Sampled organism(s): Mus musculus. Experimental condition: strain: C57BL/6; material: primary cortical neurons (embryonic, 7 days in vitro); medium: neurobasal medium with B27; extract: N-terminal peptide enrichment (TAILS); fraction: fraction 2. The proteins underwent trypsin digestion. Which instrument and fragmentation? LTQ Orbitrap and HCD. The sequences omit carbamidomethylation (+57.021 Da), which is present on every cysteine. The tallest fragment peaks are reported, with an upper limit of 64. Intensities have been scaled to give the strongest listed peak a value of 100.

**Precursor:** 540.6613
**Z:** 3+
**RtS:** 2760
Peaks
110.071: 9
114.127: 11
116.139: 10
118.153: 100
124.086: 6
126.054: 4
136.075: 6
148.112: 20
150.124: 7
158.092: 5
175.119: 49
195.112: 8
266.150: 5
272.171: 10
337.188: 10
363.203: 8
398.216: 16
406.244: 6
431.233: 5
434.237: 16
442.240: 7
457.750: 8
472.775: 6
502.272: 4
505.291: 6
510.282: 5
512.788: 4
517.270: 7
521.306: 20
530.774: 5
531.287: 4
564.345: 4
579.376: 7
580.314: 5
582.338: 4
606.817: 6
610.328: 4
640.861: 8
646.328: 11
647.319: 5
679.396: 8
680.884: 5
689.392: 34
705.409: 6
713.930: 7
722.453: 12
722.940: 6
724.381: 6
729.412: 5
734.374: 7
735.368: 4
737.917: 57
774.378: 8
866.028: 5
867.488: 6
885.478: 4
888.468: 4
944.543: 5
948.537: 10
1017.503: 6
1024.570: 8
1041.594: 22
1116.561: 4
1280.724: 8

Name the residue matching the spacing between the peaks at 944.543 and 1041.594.
Here the gap is 97.051, a match for proline (P) with its residue mass of 97.053.

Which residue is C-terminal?
R, that is, arginine.

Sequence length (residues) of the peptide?
It has 16 residues.

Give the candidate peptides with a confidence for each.
[+32.0564]-LPPPAAPPPAPPPGRR
Confidence: fairly high, 90%
Other possibilities: none in contention

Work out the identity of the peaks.
a1 (118.15), y1-NH3 (158.09), y1 (175.12), internal PP (195.11), internal PPA (266.15), internal PPAA (337.19), internal PPPA (363.20), internal PPPAA (434.24), y9²⁺ (472.78), internal PPPGR (505.29), y10-NH3²⁺ (512.79), y10²⁺ (521.31), b6 (579.38), y5 (582.34), y13²⁺ (640.86), y6 (679.40), y14-NH3²⁺ (680.88), y14²⁺ (689.39), y15-NH3²⁺ (729.41), y15²⁺ (737.92), y9 (944.54), y10-NH3 (1024.57), y10 (1041.59), y13 (1280.72)

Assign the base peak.
The peak at m/z 118.153 belongs to a1, i.e. the first residue (L), charge 1+, minus CO.

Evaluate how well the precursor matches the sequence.
Calc. m/z 540.6609, error +0.7 ppm.

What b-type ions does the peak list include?
b6.

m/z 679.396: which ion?
Identity of m/z 679.396: y6 - the last 6 residues (PPPGRR), charge 1+.